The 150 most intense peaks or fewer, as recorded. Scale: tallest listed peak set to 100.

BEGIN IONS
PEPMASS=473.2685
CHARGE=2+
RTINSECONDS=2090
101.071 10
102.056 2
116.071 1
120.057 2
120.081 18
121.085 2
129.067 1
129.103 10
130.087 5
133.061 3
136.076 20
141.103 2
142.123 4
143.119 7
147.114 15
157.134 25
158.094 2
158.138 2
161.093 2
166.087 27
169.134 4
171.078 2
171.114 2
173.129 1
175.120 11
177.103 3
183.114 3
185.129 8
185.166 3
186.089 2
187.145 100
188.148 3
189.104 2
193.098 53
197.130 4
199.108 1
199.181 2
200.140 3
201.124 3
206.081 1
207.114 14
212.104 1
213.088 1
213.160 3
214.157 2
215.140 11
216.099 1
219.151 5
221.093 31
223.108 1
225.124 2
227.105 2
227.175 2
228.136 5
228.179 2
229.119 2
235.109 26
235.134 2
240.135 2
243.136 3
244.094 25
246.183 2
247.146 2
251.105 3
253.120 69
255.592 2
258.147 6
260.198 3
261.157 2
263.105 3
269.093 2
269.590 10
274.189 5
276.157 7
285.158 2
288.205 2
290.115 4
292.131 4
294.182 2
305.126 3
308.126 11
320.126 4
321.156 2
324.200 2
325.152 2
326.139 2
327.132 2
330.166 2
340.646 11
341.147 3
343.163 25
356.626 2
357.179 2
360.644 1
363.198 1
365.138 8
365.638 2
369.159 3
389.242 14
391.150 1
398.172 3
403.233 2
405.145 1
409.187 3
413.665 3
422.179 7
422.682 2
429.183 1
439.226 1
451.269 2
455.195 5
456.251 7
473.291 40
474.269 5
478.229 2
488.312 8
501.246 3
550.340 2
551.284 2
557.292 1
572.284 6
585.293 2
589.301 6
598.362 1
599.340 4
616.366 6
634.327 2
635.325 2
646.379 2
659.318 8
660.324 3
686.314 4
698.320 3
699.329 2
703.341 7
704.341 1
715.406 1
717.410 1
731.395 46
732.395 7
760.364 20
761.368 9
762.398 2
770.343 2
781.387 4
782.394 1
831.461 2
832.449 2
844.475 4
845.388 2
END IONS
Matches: {"TIDQVLEK": "confident"}
Modified residues: none
Monoisotopic mass: 944.5179 Da
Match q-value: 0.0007
Marked peaks: a2 187.145, y6 731.395, int DQV 343.163, y1 147.114, y3 389.242, b2 215.140, y1-H2O 129.103, imm. Q 101.071, y4 488.312, y6 iso1 732.395, int IDQV 456.251, y2 276.157, y2-H2O 258.147, y5 616.366, y1-NH3 130.087, b2-H2O 197.130, y5-NH3 599.340, y7 844.475, a2 iso1 188.148, imm. E 102.056, int IDQ 357.179, b3 330.166, y5-H2O 598.362, b5 557.292

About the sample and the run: Proteins were subjected to digestion with trypsin. Acquired on Orbitrap Fusion Lumos.